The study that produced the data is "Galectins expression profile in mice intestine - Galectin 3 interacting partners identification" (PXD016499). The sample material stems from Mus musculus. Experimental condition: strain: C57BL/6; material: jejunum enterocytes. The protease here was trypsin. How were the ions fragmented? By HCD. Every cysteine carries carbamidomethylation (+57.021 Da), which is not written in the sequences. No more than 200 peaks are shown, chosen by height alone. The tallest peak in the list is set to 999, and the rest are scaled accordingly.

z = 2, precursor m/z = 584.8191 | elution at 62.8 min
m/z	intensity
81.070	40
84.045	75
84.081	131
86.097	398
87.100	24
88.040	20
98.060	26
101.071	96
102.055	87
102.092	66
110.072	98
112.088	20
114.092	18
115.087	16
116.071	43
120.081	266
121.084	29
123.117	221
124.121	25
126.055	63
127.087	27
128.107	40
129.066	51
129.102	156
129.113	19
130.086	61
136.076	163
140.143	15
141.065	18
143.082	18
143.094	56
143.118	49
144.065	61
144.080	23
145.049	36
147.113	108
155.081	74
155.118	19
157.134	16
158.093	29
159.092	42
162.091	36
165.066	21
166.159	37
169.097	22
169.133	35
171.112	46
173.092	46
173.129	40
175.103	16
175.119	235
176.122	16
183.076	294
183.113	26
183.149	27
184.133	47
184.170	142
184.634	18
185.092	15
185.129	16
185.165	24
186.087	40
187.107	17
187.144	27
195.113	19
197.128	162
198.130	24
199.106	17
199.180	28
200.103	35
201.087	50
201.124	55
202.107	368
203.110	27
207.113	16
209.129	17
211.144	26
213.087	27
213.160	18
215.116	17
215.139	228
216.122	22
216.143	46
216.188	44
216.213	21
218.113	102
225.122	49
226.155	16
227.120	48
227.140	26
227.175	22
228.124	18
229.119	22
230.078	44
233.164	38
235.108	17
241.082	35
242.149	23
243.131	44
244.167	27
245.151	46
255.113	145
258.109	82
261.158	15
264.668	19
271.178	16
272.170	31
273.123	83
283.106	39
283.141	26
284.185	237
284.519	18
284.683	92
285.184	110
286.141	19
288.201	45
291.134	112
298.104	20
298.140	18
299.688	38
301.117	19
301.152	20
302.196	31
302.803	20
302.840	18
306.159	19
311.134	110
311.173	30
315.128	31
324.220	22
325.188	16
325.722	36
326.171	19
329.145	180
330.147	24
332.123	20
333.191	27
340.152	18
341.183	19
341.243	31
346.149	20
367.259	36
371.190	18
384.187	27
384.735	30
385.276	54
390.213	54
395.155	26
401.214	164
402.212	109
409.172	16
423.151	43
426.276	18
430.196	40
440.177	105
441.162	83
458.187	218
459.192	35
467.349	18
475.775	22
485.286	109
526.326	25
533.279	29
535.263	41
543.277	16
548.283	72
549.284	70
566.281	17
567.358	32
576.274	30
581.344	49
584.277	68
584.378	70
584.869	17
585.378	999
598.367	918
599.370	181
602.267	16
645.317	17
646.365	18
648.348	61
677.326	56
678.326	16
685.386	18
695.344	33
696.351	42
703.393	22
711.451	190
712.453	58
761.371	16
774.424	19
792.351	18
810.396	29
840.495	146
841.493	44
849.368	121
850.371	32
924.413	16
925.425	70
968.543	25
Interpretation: (ac)-TGQEIPVNLR, 0.85 or something unlisted, 0.15
Molecular formula: C50H85N15O17
Explained intensity: 32%
Organism: Mus musculus
Neutral mass: 1167.624 Da
Order not shown by the fragments: P6-N8
Peak assignments: {"175.119": "y1", "288.201": "y2", "598.367": "y5", "299.688": "y5++", "711.451": "y6", "840.495": "y7", "144.065": "b1", "201.087": "b2", "329.145": "b3", "458.187": "b4", "158.093": "y1-NH3", "271.178": "y2-NH3", "581.344": "y5-NH3", "475.775": "y8-H2O++", "183.076": "b2-H2O", "311.134": "b3-H2O", "440.177": "b4-H2O", "441.162": "b4-NH3", "116.071": "a1", "173.092": "a2", "301.152": "a3", "430.196": "a4", "311.173": "int. PVN", "315.128": "int. GQE", "371.190": "int. QEI", "84.045": "E-H2O immonium", "86.097": "L/I immonium", "101.071": "Q immonium", "102.055": "E immonium", "112.088": "R-NH3 immonium", "129.113": "R immonium", "87.100": "L/I immonium isotope", "176.122": "y1 isotope", "330.147": "b3 isotope", "459.192": "b4 isotope", "599.370": "y5 isotope", "712.453": "y6 isotope", "841.493": "y7 isotope"}